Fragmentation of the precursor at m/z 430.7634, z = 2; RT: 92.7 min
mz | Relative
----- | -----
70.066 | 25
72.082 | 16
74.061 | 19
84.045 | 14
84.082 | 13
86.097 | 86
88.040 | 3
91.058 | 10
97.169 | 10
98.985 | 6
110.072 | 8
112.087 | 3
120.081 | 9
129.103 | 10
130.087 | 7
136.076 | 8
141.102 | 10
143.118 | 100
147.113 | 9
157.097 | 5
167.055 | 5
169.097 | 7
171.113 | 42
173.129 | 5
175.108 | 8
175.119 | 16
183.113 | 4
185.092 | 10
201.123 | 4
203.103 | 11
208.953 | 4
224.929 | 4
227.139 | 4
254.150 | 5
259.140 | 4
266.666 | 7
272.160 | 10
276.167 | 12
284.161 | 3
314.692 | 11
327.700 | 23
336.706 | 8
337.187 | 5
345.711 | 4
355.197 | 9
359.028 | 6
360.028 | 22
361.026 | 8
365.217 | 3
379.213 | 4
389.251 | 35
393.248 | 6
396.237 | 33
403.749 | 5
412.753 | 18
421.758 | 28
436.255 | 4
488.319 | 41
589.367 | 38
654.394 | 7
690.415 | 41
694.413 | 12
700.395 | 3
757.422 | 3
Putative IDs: {"GLTTVLTR": "confident, 99%"}
Modified residues: none
Calculated monoisotopic mass: 859.5127 Da
Share of listed intensity explained: 62%
Protein's organism: Drosophila melanogaster
Order taken from the database: G1-L2
Interpreted peaks:
72.082  imm(V)
74.061  imm(T)
86.097  imm(L/I)
112.087  imm(R-NH3)
143.118  a2
171.113  b2
173.129  internal-TV-CO
175.108  internal-TT-CO
175.119  y1
183.113  internal-TV-H2O
185.092  internal-TT-H2O
201.123  internal-TV
203.103  internal-TT
254.150  b3-H2O
259.140  y2-NH3
272.160  b3
276.167  y2
336.706  y6-H2O^2+
345.711  y6^2+
355.197  b4-H2O
389.251  y3
393.248  y7-H2O^2+
421.758  precursor-H2O^2+
488.319  y4
589.367  y5
690.415  y6

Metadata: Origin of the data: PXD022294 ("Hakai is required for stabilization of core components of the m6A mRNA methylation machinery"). The sample material stems from Drosophila melanogaster. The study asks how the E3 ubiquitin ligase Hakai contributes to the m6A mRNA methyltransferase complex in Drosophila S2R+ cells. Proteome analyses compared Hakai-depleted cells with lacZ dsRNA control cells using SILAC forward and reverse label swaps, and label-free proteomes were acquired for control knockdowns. enzyme=trypsin. Acquisition: HCD on Q Exactive Plus.